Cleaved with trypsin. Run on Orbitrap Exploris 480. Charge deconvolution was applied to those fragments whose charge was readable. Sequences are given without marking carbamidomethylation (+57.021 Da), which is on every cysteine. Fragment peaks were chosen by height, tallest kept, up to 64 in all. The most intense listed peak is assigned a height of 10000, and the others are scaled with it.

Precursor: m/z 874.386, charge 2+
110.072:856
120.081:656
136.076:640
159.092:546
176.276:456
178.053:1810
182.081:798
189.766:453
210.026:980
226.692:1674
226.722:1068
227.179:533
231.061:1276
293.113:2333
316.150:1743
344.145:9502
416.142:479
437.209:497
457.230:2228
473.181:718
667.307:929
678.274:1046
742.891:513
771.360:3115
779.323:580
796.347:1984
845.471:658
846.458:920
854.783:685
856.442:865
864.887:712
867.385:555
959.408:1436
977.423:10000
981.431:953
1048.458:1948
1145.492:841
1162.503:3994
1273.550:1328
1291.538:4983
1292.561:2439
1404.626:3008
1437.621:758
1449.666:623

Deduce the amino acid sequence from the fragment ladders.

Since the precursor at m/z 874.386 has charge 2+, its neutral mass is 1746.757 Da.

Starting from water plus a proton (19.018), the y series reads from the C-terminus:
y1 182.081: +163.063 = Y
y(n) 678.274: +496.193 = residues not identified by this step
y(n) 779.323: +101.049 = T
y(n) 977.423: +198.100 = a gap (could be P + T, in either order)
y(n) 1048.458: +71.035 = A
y(n) 1162.503: +114.045 = N
y(n) 1291.538: +129.035 = E
y(n) 1404.626: +113.088 = L/I
Delta (MH+ - last y): 343.14 = residues not identified by this step

b series, N-terminal end first, starting from the mass of a proton (1.007):
b2 231.061: +230.054 = a mass that would fit D + D
b3 344.145: +113.084 = L/I
b4 457.230: +113.085 = L/I
b(n) 771.360: +314.130 = a gap (could be Q + W, in either order)

Result: <230.054>LLENA<198.100>T<496.193>Y, incomplete where a mass is shown. Leu and Ile weigh the same, so both are written L.

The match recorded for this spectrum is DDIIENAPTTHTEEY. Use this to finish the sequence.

230.054 = DD (calculated 230.054)
198.100 = PT (calculated 198.100)
496.193 = HTEE (calculated 496.192)
The whole peptide comes to 1746.758 Da, against 1746.757 measured.

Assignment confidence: 0.99
Ions assigned: 182.08 = y1, 678.27 = y5, 779.32 = y6, 977.42 = y8, 1048.46 = y9, 1162.50 = y10, 1291.54 = y11, 1404.63 = y12, 231.06 = b2, 344.15 = b3, 457.23 = b4, 771.36 = b7, 293.11 = y2-H2O, 959.41 = y8-H2O, 316.15 = a3, 667.31 = int PTTHTE, 110.07 = H immonium, 136.08 = Y immonium